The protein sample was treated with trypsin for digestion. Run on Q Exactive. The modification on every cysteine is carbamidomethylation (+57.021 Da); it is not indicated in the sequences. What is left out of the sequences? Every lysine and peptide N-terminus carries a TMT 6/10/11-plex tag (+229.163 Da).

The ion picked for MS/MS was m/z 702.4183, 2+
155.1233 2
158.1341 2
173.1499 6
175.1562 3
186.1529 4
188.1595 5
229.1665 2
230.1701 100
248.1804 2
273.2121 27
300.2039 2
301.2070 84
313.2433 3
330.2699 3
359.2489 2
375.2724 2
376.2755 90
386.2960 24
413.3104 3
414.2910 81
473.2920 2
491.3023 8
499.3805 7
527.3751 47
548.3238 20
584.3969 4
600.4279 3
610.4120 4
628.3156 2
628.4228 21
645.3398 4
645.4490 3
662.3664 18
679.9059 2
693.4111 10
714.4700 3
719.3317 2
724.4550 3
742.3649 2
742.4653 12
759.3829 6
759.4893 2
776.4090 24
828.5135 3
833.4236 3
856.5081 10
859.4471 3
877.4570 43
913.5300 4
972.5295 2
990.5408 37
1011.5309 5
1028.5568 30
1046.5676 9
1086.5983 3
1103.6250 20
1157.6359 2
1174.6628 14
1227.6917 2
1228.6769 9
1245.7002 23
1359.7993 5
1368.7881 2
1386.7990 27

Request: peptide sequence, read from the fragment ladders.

The precursor at m/z 702.4183, charge 2+, has a neutral mass of 1402.822 Da.

The y-ion series, read from the C-terminus, with a start of 19.018 (water plus a proton):
y1 376.2755: +357.2577 = K(+229.16)
y2 491.3023: +115.0268 = D
y3 548.3238: +57.0215 = G
y4 662.3664: +114.0426 = N
y5 776.4090: +114.0426 = N
y6 877.4570: +101.0480 = T
y7 990.5408: +113.0838 = L/I
y8 1103.6250: +113.0842 = L/I
Last y -> MH+ (whole peptide): 300.20 = A with the terminal +229.16

The b series is read from the N-terminus and starts from a proton (1.007):
b1 301.2070: +300.1997 = A with the terminal +229.16
b2 414.2910: +113.0840 = L/I
b3 527.3751: +113.0841 = L/I
b4 628.4228: +101.0477 = T
b5 742.4653: +114.0425 = N
b6 856.5081: +114.0428 = N
b7 913.5300: +57.0219 = G
b8 1028.5568: +115.0268 = D
From the end of the b ladder to the whole peptide (MH+, less water): 357.26 = K(+229.16)

Assigned peptide AILTNNGDK, theoretical mass 1402.819 Da. The ladders do not distinguish L from I.

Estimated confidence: 99%
Marked peaks:
376.2755	y1
491.3023	y2
548.3238	y3
662.3664	y4
776.4090	y5
877.4570	y6
990.5408	y7
1103.6250	y8
301.2070	b1
414.2910	b2
527.3751	b3
628.4228	b4
742.4653	b5
856.5081	b6
913.5300	b7
1028.5568	b8
359.2489	y1-NH3
473.2920	y2-H2O
645.3398	y4-NH3
759.3829	y5-NH3
859.4471	y6-H2O
972.5295	y7-H2O
1086.5983	y8-NH3
610.4120	b4-H2O
724.4550	b5-H2O
1011.5309	b8-NH3
273.2121	a1
386.2960	a2
499.3805	a3
600.4279	a4
714.4700	a5
828.5135	a6
693.4111	precursor-H2O 2+
230.1701	intact tag